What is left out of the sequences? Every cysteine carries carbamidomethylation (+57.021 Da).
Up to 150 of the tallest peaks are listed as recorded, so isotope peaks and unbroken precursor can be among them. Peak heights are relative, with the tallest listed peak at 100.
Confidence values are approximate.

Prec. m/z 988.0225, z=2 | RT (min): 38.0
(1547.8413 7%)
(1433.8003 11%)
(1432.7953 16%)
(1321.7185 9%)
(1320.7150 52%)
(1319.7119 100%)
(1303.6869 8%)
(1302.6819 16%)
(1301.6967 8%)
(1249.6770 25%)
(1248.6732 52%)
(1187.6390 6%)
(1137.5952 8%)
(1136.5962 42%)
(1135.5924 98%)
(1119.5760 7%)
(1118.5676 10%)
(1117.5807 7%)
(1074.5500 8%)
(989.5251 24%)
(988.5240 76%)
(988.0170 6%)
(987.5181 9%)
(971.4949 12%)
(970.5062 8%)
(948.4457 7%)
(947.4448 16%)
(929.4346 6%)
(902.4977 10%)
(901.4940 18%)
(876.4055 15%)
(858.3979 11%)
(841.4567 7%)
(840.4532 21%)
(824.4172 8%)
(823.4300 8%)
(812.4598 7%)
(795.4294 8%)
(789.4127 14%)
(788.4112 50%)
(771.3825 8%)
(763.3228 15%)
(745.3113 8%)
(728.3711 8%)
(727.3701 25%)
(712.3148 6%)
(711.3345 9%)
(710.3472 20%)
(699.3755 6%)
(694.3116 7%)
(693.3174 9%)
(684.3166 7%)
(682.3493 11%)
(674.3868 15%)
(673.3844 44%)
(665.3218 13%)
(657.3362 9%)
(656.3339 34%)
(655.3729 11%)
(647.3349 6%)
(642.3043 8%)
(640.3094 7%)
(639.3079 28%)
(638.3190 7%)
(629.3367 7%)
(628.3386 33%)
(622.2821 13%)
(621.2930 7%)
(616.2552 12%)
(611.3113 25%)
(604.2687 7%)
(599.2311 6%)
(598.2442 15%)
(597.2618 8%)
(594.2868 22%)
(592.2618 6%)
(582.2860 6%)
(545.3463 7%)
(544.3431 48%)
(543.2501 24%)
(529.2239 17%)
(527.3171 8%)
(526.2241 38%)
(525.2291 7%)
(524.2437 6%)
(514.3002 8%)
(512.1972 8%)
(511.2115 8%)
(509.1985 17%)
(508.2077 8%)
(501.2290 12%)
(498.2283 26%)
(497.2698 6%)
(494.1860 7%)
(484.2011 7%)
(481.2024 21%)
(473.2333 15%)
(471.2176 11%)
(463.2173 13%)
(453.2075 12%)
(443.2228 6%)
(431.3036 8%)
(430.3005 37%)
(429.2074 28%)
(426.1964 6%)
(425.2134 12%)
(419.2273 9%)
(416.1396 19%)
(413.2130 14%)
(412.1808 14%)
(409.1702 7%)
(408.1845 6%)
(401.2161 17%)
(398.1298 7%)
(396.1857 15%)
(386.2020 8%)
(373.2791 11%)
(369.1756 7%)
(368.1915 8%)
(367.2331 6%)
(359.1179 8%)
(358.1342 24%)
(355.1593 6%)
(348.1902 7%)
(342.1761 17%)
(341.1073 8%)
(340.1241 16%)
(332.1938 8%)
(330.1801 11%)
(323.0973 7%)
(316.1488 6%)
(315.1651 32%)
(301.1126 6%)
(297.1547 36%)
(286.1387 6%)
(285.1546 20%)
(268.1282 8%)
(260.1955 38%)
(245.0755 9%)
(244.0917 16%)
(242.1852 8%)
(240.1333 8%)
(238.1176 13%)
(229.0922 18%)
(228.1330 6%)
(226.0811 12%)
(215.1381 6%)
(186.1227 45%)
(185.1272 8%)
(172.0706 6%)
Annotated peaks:
- y2, 260.1955
- y3, 373.2791
- y4, 430.3005
- y5, 544.3431
- y6, 673.3844
- y7, 788.4112
- y8, 901.4940
- y10, 1135.5924
- y11, 1248.6732
- y12, 1319.7119
- y13, 1432.7953
- b2, 186.1227
- b3, 315.1651
- b4, 429.2074
- b5, 543.2501
- b6, 656.3339
- b7, 727.3701
- b8, 840.4532
- b10, 1074.5500
- b11, 1187.6390
- y2-H2O, 242.1852
- y5-NH3, 527.3171
- y6-H2O, 655.3729
- y7-NH3, 771.3825
- y9-NH3, 971.4949
- y10-H2O, 1117.5807
- y10-NH3, 1118.5676
- y12-H2O, 1301.6967
- b3-H2O, 297.1547
- b4-NH3, 412.1808
- b5-NH3, 526.2241
- b6-H2O, 638.3190
- b6-NH3, 639.3079
- b7-NH3, 710.3472
- b8-NH3, 823.4300
- a6, 628.3386
- a7, 699.3755
- a8, 812.4598
- precursor^2, 988.0170
- int NG, 172.0706
- int IA, 185.1272
- int EN-H2O, 226.0811
- int NI, 228.1330
- int NN, 229.0922
- int EN, 244.0917
- int DE, 245.0755
- int NGL, 285.1546
- int ENG, 301.1126
- int SID, 316.1488
- int IFS-H2O, 330.1801
- int AIF, 332.1938
- int ENN-H2O, 340.1241
- int DEN-H2O, 341.1073
- int NNI, 342.1761
- int IFS, 348.1902
- int ENN, 358.1342
- int DEN, 359.1179
- int NNIA, 413.2130
- int DENG, 416.1396
- int AIFS, 419.2273
- int FSID, 463.2173
- int ENNI, 471.2176
- y4 isotope, 431.3036
- y5 isotope, 545.3463
- a6 isotope, 629.3367
- b6-NH3 isotope, 640.3094
- b6 isotope, 657.3362
- y6 isotope, 674.3868
- b7 isotope, 728.3711
- y7 isotope, 789.4127
- b8 isotope, 841.4567
- y8 isotope, 902.4977
- y10-NH3 isotope, 1119.5760
- y10 isotope, 1136.5962
- y10 2nd isotope, 1137.5952
- y11 isotope, 1249.6770
- y12 isotope, 1320.7150
- y12 2nd isotope, 1321.7185
- y13 isotope, 1433.8003
Sequences that fit:
- GKENNIAIFSIDENGLLK - high
Modifications: none
Elemental formula: C87H143N23O29
Monoisotopic mass: 1974.0422 Da
Precursor mass error: -6.0 ppm
Share of listed intensity explained: 66%
Protein: 6-phosphogluconolactonase (Fjoh_4700, A5FAR3)
Protein's organism: Flavobacterium johnsoniae
Measured neutral mass: 1974.030 Da
Residues the ladder does not order: G1-K2, F9-S10, L17-K18

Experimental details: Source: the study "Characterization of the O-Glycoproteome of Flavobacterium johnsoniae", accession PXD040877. The sample material stems from Flavobacterium johnsoniae UW101. The protease here was trypsin. Spectra from Orbitrap Fusion Lumos.